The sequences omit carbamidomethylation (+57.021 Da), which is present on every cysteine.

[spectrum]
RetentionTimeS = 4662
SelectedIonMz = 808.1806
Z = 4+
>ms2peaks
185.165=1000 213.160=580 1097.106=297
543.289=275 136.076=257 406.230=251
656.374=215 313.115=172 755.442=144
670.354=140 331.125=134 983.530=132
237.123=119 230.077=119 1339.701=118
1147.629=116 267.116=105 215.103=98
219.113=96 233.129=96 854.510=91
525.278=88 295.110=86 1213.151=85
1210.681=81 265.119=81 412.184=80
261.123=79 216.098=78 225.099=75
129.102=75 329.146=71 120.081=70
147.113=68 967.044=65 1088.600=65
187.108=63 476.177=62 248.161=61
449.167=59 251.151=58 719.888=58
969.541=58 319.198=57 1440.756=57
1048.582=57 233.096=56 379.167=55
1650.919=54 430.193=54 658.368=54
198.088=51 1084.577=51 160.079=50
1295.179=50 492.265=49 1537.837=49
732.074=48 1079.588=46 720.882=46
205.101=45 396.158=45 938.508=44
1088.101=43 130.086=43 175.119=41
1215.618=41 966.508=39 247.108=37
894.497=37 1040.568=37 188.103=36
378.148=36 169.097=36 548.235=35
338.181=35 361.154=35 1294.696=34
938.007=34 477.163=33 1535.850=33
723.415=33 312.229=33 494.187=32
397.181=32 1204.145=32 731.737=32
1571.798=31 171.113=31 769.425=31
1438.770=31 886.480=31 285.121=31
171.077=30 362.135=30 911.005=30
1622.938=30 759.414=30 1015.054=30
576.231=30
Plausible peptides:
* VIVDNTYMTPYLQRPLDLGADVVLHSATK (0.99)
Mods: none | Elemental formula: C145H233N37O44S | Calculated mass: 3228.6853 Da | Error: +2.5 ppm | Intensity explained: 76% | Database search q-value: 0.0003 | Source protein: L-methionine gamma-lyase (megL, Q73KL7) | Position in protein: 185-213 | Species: Treponema denticola | Order not shown by the fragments: V1-I2, D4-Y7, L12-R14, P15-D17, L18-G19
Explained peaks:
147.113	y1
248.161	y2
319.198	y3
406.230	y4
543.289	y5
656.374	y6
755.442	y7
854.510	y8
969.541	y9
1040.568	y10
1210.681	y12
1535.850	y15
967.044	y18(2+)
1048.582	y19(2+)
1097.106	y20(2+)
731.737	y20(3+)
1147.629	y21(2+)
1213.151	y22(2+)
213.160	b2
312.229	b3
129.102	y1-H2O
130.086	y1-NH3
525.278	y5-H2O
1079.588	y11-H2O
759.414	y15-H2O(2+)
1088.101	y20-H2O(2+)
1088.600	y20-NH3(2+)
1204.145	y22-H2O(2+)
185.165	a2
171.113	internal LG
187.108	internal VD-CO
188.103	internal NT-CO
198.088	internal NT-H2O
205.101	internal MT-CO
215.103	internal VD
216.098	internal NT
225.099	internal HS
230.077	internal DN
233.096	internal MT
233.129	internal PY-CO
237.123	internal TY-CO
247.108	internal TY-H2O
251.151	internal LH
261.123	internal PY
265.119	internal TY
267.116	internal YM-CO
295.110	internal YM
313.115	internal DNT-H2O
329.146	internal VDN
331.125	internal DNT
338.181	internal LHS
378.148	internal TYM-H2O
396.158	internal TYM
397.181	internal HSAT
430.193	internal VDNT
494.187	internal DNTY
658.368	internal PYLQR
136.076	Y immonium
732.074	y20(3+) iso1

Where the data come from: Organism: Treponema denticola ATCC 35405. Recorded for this sample: strain: ATCC 35405. Digestion of the proteins employed trypsin. The spectra come from Q Exactive, and fragmentation was by HCD.